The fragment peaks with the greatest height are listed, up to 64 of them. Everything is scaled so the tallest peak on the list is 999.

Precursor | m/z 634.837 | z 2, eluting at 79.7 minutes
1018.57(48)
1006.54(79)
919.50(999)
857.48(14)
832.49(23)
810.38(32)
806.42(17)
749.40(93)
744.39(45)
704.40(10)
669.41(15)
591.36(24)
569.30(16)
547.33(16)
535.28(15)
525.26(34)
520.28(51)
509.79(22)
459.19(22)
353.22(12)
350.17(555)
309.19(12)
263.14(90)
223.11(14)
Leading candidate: SYWKALGISPF (prob. 99%)
Chemical formula: C63H89N13O15 | Monoisotopic mass: 1267.6601 Da | Intensity explained: 89% | Cleavages seen: 7 of 10 | Protein match: Transthyretin (TTR, P02766) | Residues: 97-107 | Observed mass: 1267.659 Da | Order not fixed by the main ion series: S1-Y2, A5-L6, P10-F11
Annotated peaks: 919.50 b8; 350.17 y3; 749.40 b6; 263.14 y2; 1006.54 b9; 520.28 y5; 1018.57 y9; 832.49 y8; 509.79 y9^2; 806.42 b7; 223.11 a2; 704.40 y7

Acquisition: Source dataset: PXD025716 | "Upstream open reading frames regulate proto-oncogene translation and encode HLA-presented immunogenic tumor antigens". The sample analysed here came from Homo sapiens. Conditions of this sample: material: CD34-enriched hematopoietic progenitor cells from mobilized blood; clinical group: benign (no hematological malignancy); extract: HLA class I peptides (W6/32 immunoaffinity); method: nano-LC-MS/MS, Orbitrap Fusion Lumos, CID, positive. Take into account that no protease digestion was applied to these peptides. Fragmentation mode: CID.